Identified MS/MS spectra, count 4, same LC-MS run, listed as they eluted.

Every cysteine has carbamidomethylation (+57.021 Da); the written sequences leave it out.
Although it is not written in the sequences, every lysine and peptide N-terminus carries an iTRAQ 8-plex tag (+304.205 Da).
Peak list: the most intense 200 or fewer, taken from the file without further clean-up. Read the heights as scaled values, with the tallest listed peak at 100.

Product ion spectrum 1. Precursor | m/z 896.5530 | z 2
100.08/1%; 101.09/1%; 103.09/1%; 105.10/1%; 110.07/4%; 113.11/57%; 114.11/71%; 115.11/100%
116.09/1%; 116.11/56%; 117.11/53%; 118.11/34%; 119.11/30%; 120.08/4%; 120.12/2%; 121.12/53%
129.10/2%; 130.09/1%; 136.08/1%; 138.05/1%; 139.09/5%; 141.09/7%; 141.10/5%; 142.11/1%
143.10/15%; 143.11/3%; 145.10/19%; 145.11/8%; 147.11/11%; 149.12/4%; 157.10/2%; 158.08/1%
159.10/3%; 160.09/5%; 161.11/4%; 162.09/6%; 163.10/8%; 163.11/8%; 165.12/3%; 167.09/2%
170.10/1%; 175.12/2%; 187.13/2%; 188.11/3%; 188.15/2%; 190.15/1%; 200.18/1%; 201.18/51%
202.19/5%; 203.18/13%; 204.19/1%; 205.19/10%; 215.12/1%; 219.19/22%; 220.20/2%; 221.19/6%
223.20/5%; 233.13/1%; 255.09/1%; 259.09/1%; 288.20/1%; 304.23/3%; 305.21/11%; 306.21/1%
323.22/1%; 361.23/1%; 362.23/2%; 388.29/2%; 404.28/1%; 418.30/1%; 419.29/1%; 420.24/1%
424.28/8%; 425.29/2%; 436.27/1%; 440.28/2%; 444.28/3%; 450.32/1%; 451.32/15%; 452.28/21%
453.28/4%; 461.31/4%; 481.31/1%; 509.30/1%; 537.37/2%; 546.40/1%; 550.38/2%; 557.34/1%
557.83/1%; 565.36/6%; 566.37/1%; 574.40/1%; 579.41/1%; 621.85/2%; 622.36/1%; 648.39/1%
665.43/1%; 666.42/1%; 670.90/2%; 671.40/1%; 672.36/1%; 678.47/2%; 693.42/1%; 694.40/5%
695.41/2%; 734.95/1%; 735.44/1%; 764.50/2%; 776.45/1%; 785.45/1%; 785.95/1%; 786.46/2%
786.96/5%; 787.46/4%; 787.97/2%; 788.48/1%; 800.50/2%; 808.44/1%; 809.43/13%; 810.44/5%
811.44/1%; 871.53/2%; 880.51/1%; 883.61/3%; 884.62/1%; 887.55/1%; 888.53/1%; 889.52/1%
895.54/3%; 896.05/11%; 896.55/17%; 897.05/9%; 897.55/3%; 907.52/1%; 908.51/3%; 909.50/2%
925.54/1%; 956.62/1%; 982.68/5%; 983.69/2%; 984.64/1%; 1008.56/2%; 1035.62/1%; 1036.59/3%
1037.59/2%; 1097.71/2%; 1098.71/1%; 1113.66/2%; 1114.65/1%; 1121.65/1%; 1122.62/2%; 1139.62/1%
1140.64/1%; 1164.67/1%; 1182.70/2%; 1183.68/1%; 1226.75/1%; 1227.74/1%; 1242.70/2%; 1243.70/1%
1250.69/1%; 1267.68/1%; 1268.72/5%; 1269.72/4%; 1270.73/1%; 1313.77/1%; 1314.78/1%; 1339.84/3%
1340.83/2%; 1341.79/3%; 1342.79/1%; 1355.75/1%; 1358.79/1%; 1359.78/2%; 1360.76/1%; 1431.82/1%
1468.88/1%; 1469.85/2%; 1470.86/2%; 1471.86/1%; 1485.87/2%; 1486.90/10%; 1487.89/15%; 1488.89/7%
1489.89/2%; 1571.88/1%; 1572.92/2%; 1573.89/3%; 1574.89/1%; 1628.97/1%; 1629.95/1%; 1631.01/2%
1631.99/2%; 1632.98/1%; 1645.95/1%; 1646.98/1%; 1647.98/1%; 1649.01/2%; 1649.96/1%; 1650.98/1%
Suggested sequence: FLEDVKK selected as M+1 (90%)
Ion assignments:
115.11: reporter
114.11: reporter
113.11: reporter
116.11: reporter
117.11: reporter
121.12: reporter
118.11: reporter
119.11: reporter
452.28: b1
896.55: precursor 2+ iso1
451.32: y1
809.43: b4
896.05: precursor 2+
305.21: tag ion
897.05: precursor 2+ iso2
424.28: a1
565.36: b2
810.44: b4 iso1
694.40: b3
982.68: y3
453.28: b1 iso1
897.55: precursor 2+ iso3
1339.84: y6
908.51: b5
883.61: y2
537.37: a2
1340.83: y6 iso1
909.50: b5 iso1
120.12: reporter
1097.71: y4
983.69: y3 iso1
695.41: b3 iso1
425.29: a1 iso1
670.90: b6 2+
1226.75: y5
1098.71: y4 iso1
666.42: a3
811.44: b4 iso2
880.51: a5
671.40: b6 2+ iso1
566.37: b2 iso1
306.21: tag ion iso1

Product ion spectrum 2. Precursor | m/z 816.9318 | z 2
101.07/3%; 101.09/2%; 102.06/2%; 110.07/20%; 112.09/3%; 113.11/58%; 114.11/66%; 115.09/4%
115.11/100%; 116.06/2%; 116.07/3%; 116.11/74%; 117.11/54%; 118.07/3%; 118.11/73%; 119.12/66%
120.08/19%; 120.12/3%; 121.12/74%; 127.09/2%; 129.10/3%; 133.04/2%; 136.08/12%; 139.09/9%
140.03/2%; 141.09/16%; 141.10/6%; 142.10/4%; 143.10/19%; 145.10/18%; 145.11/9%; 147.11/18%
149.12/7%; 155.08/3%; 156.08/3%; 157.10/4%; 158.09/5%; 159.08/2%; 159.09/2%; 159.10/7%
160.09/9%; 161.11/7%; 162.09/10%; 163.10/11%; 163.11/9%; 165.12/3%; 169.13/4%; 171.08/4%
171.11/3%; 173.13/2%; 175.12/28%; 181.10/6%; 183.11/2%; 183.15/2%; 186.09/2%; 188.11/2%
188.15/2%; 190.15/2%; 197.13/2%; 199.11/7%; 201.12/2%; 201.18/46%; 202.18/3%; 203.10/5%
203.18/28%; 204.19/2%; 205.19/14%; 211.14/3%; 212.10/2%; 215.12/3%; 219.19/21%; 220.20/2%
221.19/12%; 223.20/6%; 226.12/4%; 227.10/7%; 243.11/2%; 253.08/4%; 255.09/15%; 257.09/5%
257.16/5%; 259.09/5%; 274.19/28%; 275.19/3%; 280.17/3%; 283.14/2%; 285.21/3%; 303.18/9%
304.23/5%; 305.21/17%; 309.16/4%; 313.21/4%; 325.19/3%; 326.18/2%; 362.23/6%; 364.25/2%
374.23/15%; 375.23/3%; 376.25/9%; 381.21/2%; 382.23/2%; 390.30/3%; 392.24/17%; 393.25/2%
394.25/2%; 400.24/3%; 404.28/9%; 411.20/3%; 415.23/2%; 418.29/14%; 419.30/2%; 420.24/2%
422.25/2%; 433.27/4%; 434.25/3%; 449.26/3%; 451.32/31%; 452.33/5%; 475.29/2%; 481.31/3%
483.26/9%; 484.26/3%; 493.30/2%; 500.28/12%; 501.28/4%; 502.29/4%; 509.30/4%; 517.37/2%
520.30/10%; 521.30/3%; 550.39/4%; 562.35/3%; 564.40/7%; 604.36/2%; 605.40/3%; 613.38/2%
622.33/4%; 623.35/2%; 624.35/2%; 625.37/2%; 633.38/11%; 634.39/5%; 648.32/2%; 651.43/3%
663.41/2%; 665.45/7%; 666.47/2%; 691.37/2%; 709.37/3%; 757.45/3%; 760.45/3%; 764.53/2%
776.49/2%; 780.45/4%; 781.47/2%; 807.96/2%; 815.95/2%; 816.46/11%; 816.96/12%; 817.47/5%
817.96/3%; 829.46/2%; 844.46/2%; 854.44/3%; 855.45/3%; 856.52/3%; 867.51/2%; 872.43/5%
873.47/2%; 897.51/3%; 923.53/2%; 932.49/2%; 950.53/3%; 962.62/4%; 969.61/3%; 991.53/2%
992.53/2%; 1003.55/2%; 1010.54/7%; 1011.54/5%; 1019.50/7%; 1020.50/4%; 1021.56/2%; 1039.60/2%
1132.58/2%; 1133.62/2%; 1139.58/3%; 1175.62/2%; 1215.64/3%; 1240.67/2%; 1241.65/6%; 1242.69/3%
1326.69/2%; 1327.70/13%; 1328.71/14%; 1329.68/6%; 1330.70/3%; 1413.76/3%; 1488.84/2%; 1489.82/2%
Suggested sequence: STESYFIPEVR selected as M+1 (99%)
Ion assignments:
115.11: reporter
121.12: reporter
116.11: reporter
118.11: reporter
114.11: reporter
119.12: reporter
113.11: reporter
117.11: reporter
175.12: y1
274.19: y2
392.24: b1
500.28: y4
136.08: imm. Y
483.26: y4-NH3
1010.54: y8
1019.50: b6
872.43: b5
158.09: y1-NH3
1011.54: y8 iso1
257.16: y2-NH3
501.28: y4 iso1
622.33: b3
1020.50: b6 iso1
709.37: b4
275.19: y2 iso1
112.09: imm. R-NH3
1139.58: y9
484.26: y4-NH3 iso1
120.12: reporter
1132.58: b7
613.38: y5
475.29: b2-H2O
102.06: imm. E
364.25: a1
691.37: b4-H2O
493.30: b2
393.25: b1 iso1

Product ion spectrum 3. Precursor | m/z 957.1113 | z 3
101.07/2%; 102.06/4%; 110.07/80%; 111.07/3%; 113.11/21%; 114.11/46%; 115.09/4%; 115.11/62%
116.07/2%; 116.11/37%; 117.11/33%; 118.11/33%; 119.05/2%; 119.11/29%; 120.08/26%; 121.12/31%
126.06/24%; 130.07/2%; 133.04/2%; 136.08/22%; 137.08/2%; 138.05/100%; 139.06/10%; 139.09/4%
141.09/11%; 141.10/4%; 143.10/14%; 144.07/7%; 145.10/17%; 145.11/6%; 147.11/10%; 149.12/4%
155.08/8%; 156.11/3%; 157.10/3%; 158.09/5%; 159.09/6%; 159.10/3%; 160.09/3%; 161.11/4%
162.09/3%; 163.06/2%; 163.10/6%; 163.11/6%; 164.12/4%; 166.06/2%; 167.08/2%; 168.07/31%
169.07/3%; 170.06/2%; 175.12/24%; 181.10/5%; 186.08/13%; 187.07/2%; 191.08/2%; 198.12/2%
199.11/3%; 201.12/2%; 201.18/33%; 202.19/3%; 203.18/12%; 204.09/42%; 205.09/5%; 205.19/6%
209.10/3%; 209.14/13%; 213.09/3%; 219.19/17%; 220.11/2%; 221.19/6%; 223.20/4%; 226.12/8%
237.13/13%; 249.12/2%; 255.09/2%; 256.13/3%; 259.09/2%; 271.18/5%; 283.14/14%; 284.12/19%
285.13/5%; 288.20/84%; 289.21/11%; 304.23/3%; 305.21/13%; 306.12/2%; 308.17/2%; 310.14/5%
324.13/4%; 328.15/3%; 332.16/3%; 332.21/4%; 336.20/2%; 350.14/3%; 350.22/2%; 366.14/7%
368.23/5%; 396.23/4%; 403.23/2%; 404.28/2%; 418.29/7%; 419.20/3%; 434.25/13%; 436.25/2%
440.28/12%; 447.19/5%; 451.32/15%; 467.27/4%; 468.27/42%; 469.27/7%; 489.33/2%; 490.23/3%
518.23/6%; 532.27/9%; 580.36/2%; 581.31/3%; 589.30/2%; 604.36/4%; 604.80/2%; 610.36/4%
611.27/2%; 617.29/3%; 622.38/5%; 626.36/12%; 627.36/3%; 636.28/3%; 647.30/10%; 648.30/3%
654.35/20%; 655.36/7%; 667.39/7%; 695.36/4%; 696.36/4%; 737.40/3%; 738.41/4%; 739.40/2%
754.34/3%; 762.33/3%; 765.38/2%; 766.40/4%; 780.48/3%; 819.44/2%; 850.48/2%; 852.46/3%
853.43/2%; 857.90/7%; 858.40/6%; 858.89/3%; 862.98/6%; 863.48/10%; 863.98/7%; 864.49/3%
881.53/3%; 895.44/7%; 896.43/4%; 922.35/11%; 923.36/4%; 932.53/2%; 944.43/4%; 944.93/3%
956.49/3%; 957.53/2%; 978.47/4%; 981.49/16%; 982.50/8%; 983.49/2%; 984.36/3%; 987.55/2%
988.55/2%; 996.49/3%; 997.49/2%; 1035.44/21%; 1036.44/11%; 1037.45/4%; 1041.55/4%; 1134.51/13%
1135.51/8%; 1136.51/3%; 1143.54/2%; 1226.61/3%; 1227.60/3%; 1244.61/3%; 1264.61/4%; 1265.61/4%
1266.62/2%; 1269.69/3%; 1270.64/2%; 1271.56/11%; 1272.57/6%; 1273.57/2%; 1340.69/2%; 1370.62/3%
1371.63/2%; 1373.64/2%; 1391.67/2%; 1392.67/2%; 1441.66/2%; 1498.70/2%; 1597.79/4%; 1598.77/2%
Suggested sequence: YWPTEPGEYAVHVICDDEDIR selected as M+1 (99%)
Ion assignments:
288.20: y2
110.07: imm. H
115.11: reporter
114.11: reporter
468.27: b1
116.11: reporter
118.11: reporter
117.11: reporter
121.12: reporter
119.11: reporter
175.12: y1
136.08: imm. Y
1035.44: y8
113.11: reporter
654.35: b2
284.12: int EPG
981.49: b5
1134.51: y9
626.36: a2
440.28: a1
1036.44: y8 iso1
1271.56: y10
922.35: y7
289.21: y2 iso1
647.30: y5
532.27: y4
1135.51: y9 iso1
982.50: b5 iso1
469.27: b1 iso1
655.36: b2 iso1
1272.57: y10 iso1
518.23: y8 2+
159.09: imm. W
271.18: y2-NH3
447.19: int PGEY
158.09: y1-NH3
310.14: int PTE-H2O
102.06: imm. E
1264.61: b8
923.36: y7 iso1
944.43: y16 2+
1265.61: b8 iso1
1037.45: y8 iso2
1597.79: b11
328.15: int PTE
852.46: b4
111.07: imm. H iso1
648.30: y5 iso1
636.28: y10 2+
617.29: int PGEYAV
627.36: a2 iso1
762.33: y6
1370.62: y11
1136.51: y9 iso2
336.20: int VHV
403.23: y3
1273.57: y10 iso2
611.27: int PTEPGE
1371.63: y11 iso1
1441.66: y12
350.22: int HVI
308.17: int AVH
133.04: imm. C(cam)
137.08: imm. Y iso1
1266.62: b8 iso2
1498.70: b10

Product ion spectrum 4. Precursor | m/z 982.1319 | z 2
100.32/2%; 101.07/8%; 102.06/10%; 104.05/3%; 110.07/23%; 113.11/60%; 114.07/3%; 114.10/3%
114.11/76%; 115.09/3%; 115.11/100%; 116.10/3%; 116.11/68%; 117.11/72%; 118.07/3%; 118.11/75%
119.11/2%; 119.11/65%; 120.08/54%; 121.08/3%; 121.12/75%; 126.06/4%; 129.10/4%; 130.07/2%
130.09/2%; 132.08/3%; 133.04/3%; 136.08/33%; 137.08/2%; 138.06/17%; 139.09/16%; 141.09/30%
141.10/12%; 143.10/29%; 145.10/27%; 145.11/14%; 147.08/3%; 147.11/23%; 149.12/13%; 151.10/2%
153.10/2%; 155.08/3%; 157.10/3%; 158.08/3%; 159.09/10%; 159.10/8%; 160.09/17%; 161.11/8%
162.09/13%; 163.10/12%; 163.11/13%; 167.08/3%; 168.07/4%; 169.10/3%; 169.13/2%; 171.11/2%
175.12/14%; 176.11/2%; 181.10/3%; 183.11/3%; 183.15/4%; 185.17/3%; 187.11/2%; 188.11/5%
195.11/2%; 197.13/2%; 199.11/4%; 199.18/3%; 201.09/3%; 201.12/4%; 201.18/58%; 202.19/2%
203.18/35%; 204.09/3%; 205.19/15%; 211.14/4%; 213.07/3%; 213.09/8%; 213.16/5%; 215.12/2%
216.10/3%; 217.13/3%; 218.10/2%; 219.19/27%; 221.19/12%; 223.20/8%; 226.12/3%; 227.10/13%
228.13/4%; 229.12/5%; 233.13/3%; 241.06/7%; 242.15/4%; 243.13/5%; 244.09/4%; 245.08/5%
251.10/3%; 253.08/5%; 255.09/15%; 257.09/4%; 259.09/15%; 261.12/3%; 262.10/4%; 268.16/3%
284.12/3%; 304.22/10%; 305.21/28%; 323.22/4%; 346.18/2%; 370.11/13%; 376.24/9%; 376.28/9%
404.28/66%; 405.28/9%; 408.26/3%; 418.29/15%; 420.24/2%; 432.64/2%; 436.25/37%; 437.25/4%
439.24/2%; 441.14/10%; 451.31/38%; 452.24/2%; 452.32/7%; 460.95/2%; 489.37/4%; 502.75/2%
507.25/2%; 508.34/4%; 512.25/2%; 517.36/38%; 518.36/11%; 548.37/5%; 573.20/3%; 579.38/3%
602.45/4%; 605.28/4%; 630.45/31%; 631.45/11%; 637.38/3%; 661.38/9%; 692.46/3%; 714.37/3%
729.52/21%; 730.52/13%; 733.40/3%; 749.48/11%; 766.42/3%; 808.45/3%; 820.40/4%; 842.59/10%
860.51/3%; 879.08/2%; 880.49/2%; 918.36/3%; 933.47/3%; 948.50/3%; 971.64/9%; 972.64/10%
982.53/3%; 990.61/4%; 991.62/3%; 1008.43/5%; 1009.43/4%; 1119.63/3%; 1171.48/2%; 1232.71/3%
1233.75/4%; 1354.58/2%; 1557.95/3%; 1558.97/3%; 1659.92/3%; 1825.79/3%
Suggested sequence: VLLVLELQGLQK selected as M+2 (95%)
Ion assignments:
115.11: reporter
114.11: reporter
121.12: reporter
118.11: reporter
117.11: reporter
116.11: reporter
404.28: b1
119.11: reporter
113.11: reporter
517.36: b2
451.31: y1
630.45: b3
305.21: tag ion
729.52: b4
730.52: b4 iso1
518.36: b2 iso1
749.48: y4
631.45: b3 iso1
102.06: imm. E
842.59: b5
972.64: b6 iso1
405.28: b1 iso1
971.64: b6
376.28: a1
101.07: imm. Q
452.32: y1 iso1
990.61: y6
489.37: a2
602.45: a3
116.10: reporter
860.51: y5-NH3
692.46: y3
579.38: y2
991.62: y6 iso1
114.10: reporter
119.11: reporter

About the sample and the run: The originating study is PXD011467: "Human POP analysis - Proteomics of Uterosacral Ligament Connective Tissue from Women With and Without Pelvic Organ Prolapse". The sample originates from Homo sapiens. Sample details: material: uterosacral ligament connective tissue. Protein cleavage by trypsin. The spectra were recorded on Q Exactive.